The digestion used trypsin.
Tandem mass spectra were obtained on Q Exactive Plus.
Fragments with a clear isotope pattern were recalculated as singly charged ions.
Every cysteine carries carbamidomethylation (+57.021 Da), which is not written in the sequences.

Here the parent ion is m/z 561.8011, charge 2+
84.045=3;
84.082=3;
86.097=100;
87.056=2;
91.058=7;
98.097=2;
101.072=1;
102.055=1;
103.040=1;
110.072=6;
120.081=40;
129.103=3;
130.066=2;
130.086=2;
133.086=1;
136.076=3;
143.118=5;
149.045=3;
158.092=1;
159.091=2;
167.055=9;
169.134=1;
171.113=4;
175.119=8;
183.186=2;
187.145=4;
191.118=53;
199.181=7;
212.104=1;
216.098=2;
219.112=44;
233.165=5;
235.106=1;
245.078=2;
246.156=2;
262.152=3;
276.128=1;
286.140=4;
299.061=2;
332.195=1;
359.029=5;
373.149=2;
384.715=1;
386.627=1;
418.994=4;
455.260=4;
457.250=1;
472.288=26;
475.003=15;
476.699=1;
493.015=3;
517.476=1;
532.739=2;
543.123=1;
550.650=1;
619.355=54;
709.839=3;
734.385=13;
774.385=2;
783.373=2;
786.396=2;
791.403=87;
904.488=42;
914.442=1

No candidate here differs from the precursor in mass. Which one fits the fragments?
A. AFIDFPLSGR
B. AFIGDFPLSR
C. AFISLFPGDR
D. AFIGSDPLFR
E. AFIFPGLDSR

B; AFIGDFPLSR.

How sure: 0.99
Interpreted peaks: 86.097: immonium L/I, 791.403: y7, 619.355: y5, 191.118: a2, 219.112: b2, 904.488: y8, 120.081: immonium F, 472.288: y4, 734.385: y6, 175.119: y1, 143.118: int. IG-CO, 286.140: int. IGD, 171.113: int. IG, 455.260: y4-NH3, 262.152: y2, 774.385: y7-NH3, 332.195: b3, 158.092: y1-NH3